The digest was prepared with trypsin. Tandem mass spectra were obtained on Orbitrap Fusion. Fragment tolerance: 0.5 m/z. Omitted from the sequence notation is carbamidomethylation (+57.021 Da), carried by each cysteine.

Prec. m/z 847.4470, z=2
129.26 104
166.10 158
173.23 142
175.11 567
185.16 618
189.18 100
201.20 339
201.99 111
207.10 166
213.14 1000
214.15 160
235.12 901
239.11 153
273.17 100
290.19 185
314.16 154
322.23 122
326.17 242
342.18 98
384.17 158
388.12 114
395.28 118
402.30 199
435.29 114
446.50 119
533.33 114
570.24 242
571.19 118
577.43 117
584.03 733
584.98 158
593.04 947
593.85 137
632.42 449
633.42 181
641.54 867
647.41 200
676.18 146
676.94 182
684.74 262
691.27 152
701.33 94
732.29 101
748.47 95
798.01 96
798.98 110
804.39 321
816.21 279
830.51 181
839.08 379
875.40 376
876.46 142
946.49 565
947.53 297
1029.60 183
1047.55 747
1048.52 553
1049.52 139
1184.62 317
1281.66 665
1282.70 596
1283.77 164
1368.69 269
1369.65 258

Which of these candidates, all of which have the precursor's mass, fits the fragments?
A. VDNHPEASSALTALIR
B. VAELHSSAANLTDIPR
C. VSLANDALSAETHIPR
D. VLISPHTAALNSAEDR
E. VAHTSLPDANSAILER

D
b and y ions that find a matching peak: 3 for A, 4 for B, 2 for C, 19 for D and 3 for E.

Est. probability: 99%
Annotated peaks:
213.14	b_2
593.04	y_11^2
641.54	y_12^2
1047.55	y_10
1281.66	y_12
185.16	a_2
1282.70	y_12 13C
175.11	y_1
946.49	y_9
1048.52	y_10 13C
875.40	y_8
804.39	y_7
1184.62	y_11
947.53	y_9 13C
1368.69	y_13
1369.65	y_13 13C
326.17	b_3
647.41	b_6
290.19	y_2
691.27	y_6
876.46	y_8 13C
395.28	b_4-18
273.17	y_2-17
798.01	y_15^2
748.47	b_7